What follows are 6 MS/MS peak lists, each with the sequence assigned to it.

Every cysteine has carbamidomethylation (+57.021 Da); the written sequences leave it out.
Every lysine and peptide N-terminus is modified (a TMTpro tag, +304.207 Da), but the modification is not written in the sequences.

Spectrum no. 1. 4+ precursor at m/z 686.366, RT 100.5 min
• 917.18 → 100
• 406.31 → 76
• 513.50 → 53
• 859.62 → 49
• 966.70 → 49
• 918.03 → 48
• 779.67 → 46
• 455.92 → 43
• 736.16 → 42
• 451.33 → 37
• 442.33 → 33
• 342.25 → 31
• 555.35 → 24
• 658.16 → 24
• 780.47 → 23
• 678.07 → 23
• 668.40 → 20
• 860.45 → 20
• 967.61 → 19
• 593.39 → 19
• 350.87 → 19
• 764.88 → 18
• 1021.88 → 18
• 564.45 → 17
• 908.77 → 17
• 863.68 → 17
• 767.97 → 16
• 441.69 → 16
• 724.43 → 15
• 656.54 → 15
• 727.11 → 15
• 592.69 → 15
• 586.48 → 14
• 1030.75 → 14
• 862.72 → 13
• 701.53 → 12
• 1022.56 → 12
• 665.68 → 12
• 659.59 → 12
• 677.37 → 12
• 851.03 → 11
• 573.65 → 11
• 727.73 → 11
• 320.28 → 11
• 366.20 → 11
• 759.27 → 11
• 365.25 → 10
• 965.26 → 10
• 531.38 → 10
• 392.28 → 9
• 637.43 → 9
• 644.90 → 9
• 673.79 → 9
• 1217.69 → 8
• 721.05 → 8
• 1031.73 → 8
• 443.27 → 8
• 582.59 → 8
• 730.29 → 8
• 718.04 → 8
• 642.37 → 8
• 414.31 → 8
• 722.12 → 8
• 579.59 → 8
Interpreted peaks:
m/z 451.33: y1+ +K
m/z 564.45: y2+ +I
m/z 701.53: y3+ +H
m/z 736.16: y10++
m/z 779.67: y11++ +S
m/z 859.62: y12++ +C
m/z 573.65: y12+++
m/z 917.18: y13++ +D
m/z 966.70: y14++ +V
m/z 644.90: y14+++
m/z 1030.75: y15++ +Q
m/z 730.29: y16+++ +Q
m/z 767.97: y17+++ +I
m/z 442.33: b1+ +H
m/z 555.35: b2+ +I
m/z 342.25: b3++ +Q
m/z 406.31: b4++ +Q
m/z 455.92: b5++ +V
m/z 513.50: b6++ +D
m/z 665.68: b9++ +CSG
m/z 965.26: b14++
m/z 656.54: b9-H2O++
m/z 414.31: a1+
m/z 727.11: y10-H2O++ or b16+++
m/z 443.27: b1+ iso1
Best match: HIQQVDCSGNDLEQLHIK
Confidence: 99%
Formula: C105[13C]14H194N30[15N]4O37S
Cleavages seen: 13 of 17
From protein: Nuclear pore complex protein Nup98-Nup96 (NUP98, P52948)

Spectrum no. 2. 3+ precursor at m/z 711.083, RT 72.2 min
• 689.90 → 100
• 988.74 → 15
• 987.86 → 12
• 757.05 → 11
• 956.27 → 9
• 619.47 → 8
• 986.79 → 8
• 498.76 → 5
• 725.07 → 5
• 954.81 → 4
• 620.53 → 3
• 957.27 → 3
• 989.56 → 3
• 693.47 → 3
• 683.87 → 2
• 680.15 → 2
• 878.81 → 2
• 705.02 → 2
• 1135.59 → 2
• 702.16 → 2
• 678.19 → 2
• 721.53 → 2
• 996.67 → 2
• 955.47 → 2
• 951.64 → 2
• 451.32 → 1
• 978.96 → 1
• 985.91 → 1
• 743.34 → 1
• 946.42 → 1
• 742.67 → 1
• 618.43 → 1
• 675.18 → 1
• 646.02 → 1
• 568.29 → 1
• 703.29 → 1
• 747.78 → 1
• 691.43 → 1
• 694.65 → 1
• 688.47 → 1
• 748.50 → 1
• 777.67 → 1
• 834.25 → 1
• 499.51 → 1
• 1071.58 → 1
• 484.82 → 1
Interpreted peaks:
m/z 619.47: y3+ +PAK
m/z 878.81: y12++
m/z 498.76: b4++
m/z 757.05: b10++
m/z 620.53: y3+ iso1
Best match: ATSKPM(+15.99)GGSAPAK
Confidence: 90%
Formula: C74[13C]21H162N18[15N]6O27S
Cleavages seen: 3 of 12
From protein: Cytoskeleton-associated protein 5 (CKAP5, Q14008)

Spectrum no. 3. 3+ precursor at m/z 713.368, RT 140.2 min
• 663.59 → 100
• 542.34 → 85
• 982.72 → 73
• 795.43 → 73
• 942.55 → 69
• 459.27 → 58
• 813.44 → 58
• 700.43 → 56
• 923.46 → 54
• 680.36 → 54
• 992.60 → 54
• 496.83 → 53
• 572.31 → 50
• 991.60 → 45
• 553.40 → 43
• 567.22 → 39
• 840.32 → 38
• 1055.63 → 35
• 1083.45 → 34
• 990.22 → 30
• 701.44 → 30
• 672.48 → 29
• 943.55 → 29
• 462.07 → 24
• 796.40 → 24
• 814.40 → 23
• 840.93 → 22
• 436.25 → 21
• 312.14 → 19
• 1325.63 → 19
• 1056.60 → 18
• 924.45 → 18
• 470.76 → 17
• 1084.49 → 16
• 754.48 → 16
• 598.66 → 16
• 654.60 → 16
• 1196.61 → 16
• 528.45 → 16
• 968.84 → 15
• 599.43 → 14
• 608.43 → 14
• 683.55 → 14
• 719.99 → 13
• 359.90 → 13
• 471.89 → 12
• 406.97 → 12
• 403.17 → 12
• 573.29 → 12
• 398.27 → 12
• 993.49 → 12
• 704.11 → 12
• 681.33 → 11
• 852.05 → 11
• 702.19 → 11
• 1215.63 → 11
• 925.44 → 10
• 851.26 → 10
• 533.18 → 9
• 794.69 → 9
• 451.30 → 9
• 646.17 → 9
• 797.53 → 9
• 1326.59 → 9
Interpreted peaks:
m/z 312.14: y2+ +HR
m/z 459.27: y3+ +F
m/z 572.31: y4+ +L
m/z 700.43: y5+ +Q
m/z 813.44: y6+ +L
m/z 942.55: y7+ +E
m/z 1055.63: y8+ +L
m/z 528.45: y8++
m/z 1215.63: y9+ +C
m/z 608.43: y9++
m/z 672.48: y10++ +Q
m/z 852.05: y13++ +MLD
m/z 436.25: b1+ +M
m/z 567.22: b2+ +M
m/z 680.36: b3+ +L
m/z 795.43: b4+ +D
m/z 923.46: b5+ +Q
m/z 1083.45: b6+ +C
m/z 1196.61: b7+ +L
m/z 1325.63: b8+ +E
m/z 663.59: b8++
m/z 719.99: b9++ +L
m/z 840.32: b11++ +QL
m/z 982.72: b13++ +FH
m/z 573.29: y4+ iso1
m/z 681.33: b3+ iso1
m/z 701.44: y5+ iso1
m/z 814.40: y6+ iso1
m/z 924.45: b5+ iso1
m/z 943.55: y7+ iso1
m/z 1056.60: y8+ iso1
m/z 1084.49: b6+ iso1
m/z 1326.59: b8+ iso1
Best match: MMLDQCLELQLFHR
Confidence: 99%
Formula: C87[13C]7H153N23[15N]2O25S3
Cleavages seen: 13 of 13
From protein: Spectrin alpha chain, non-erythrocytic 1 (SPTAN1, Q13813)

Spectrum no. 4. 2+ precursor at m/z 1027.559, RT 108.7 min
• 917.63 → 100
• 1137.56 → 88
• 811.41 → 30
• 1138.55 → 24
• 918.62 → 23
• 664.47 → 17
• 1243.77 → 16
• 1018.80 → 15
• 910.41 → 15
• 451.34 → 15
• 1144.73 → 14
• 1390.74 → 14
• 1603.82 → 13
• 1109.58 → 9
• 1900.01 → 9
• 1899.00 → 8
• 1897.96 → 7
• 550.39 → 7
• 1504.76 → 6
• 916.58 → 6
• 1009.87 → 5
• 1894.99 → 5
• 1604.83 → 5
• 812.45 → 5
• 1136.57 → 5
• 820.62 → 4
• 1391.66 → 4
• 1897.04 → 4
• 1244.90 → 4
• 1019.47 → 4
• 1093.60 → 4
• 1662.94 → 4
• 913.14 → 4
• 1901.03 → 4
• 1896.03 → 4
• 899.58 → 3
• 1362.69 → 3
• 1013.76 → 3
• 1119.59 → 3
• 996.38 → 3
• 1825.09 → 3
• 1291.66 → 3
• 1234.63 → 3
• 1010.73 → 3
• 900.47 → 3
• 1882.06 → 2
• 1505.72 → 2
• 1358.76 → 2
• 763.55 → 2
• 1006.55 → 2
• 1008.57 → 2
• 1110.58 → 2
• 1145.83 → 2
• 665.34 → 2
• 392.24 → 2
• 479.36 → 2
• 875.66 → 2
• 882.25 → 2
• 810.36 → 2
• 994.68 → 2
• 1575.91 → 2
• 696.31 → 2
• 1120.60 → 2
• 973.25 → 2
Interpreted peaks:
m/z 550.39: y2+ +VK
m/z 664.47: y3+ +N
m/z 763.55: y4+ +V
m/z 820.62: y5+ +G
m/z 917.63: y6+ +P
m/z 1144.73: y8+ +NL
m/z 1243.77: y9+ +V
m/z 1358.76: y10+ +D
m/z 1575.91: y12+ +GC
m/z 1662.94: y13+ +S
m/z 392.24: b1+ +S
m/z 479.36: b2+ +S
m/z 696.31: b4+ +GC
m/z 811.41: b5+ +D
m/z 910.41: b6+ +V
m/z 1137.56: b8+ +NL
m/z 1234.63: b9+ +P
m/z 1291.66: b10+ +G
m/z 1390.74: b11+ +V
m/z 1504.76: b12+ +N
m/z 1603.82: b13+ +V
m/z 899.58: y6-H2O+
m/z 1006.55: b7-H2O+
m/z 1119.59: b8-H2O+
m/z 1109.58: a8+
m/z 1362.69: a11+
m/z 451.34: y1+ or a2+
m/z 1018.80: precursor-H2O++
m/z 665.34: y3+ iso1
m/z 812.45: b5+ iso1
m/z 918.62: y6+ iso1
m/z 1138.55: b8+ iso1
m/z 1145.83: y8+ iso1
m/z 1244.90: y9+ iso1
m/z 1391.66: b11+ iso1
m/z 1505.72: b12+ iso1
m/z 1604.83: b13+ iso1
Best match: SSGCDVNLPGVNVK
Confidence: 99%
Formula: C75[13C]14H150N20[15N]4O28S
Cleavages seen: 11 of 13
From protein: Neuroblast differentiation-associated protein AHNAK (AHNAK, Q09666)

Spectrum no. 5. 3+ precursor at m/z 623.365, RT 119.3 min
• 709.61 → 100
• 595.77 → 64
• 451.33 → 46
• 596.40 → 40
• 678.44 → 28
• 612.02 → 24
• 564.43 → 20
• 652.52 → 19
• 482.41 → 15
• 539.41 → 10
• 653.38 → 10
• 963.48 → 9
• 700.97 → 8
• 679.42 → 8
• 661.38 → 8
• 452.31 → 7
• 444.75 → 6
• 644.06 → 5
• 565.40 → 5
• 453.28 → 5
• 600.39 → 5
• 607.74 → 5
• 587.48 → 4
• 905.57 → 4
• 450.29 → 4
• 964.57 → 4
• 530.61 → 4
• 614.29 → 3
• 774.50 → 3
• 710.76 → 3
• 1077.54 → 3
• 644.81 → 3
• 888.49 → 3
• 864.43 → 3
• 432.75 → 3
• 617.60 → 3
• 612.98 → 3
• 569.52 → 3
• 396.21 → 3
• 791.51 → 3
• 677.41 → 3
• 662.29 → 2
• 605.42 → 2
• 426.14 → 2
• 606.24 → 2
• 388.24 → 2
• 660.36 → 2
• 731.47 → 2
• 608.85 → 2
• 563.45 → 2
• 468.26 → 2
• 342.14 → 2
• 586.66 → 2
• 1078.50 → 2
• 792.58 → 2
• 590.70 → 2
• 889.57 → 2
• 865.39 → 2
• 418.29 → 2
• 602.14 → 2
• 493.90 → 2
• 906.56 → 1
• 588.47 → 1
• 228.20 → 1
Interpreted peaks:
m/z 451.33: y1+ +K
m/z 564.43: y2+ +L
m/z 678.44: y3+ +N
m/z 791.51: y4+ +L
m/z 905.57: y5+ +N
m/z 418.29: b1+ +I
m/z 864.43: b5+
m/z 432.75: b5++
m/z 963.48: b6+ +V
m/z 482.41: b6++
m/z 1077.54: b7+ +N
m/z 539.41: b7++
m/z 595.77: b8++ +L
m/z 709.61: b10++ +NL
m/z 661.38: y3-NH3+
m/z 774.50: y4-NH3+
m/z 731.47: b4-H2O+
m/z 652.52: b3+ or b9++
m/z 452.31: y1+ iso1
m/z 565.40: y2+ iso1
m/z 662.29: y3-NH3+ iso1
m/z 679.42: y3+ iso1
m/z 865.39: b5+ iso1
m/z 906.56: y5+ iso1
m/z 964.57: b6+ iso1
m/z 1078.50: b7+ iso1
Best match: ISM(+15.99)PDVNLNLK
Confidence: 99%
Formula: C70[13C]14H144N16[15N]4O24S
Cleavages seen: 7 of 10
From protein: Neuroblast differentiation-associated protein AHNAK (AHNAK, Q09666)

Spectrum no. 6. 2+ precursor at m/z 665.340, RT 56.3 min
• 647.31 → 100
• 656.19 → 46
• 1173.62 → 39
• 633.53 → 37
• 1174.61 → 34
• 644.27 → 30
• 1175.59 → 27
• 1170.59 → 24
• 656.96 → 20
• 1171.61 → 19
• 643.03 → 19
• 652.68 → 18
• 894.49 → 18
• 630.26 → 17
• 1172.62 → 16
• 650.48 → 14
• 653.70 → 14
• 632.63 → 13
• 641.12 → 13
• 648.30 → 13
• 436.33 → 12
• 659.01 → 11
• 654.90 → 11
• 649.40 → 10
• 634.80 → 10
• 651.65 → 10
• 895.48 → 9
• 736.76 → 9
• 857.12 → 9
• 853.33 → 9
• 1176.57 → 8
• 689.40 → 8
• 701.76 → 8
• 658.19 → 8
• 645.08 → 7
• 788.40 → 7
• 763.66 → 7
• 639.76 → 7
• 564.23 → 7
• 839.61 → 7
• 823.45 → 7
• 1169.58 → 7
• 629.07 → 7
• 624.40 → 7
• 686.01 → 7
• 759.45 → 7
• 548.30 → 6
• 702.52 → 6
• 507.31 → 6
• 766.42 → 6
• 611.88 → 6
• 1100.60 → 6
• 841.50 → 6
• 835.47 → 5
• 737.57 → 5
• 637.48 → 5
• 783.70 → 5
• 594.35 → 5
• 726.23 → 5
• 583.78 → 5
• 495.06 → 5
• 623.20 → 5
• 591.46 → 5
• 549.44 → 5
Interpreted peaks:
m/z 564.23: y5+
m/z 823.45: y8+ +SAT
m/z 894.49: y9+ +A
m/z 436.33: b1+ +M
m/z 507.31: b2+ +A
m/z 594.35: b3+ +S
m/z 766.42: b5+ +AT
m/z 853.33: b6+ +S
m/z 647.31: b4-H2O+
m/z 835.47: b6-H2O+
m/z 637.48: a4+
m/z 656.19: precursor-H2O++
m/z 648.30: b4-H2O+ iso1
m/z 895.48: y9+ iso1
Best match: MASATSSSQR
Confidence: 98%
Formula: C46[13C]7H93N15[15N]2O20S
Cleavages seen: 5 of 9
From protein: E3 ubiquitin-protein ligase UHRF1 (UHRF1, Q96T88)

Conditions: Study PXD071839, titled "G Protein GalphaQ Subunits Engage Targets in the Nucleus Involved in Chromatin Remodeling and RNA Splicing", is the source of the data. This one is from Homo sapiens. Proximity labeling screen to identify signaling partners of the G protein alpha subunit Galphaq in HEK293A cells using TurboID fused to wild-type or constitutively active (Q209L) Galphaq, with a plasma membrane-targeted TurboID-CaaX as a non-specific control, each in triplicate. Biotinylated proteins were captured by streptavidin and quantified by TMT10plex multiplexed LC-MS/MS. Sample details: strain: HEK293A; material: cells; extract: streptavidin pulldown of biotinylated proteins; multiplexed conditions: Galphaq(Q209L)-TurboID, Galphaq(wild type)-TurboID, TurboID-CaaX control. Proteins were cut into peptides with trypsin. Spectra were acquired by CID fragmentation; the instrument was Orbitrap Fusion. Low-resolution MS/MS; allow 0.5 m/z on fragment masses.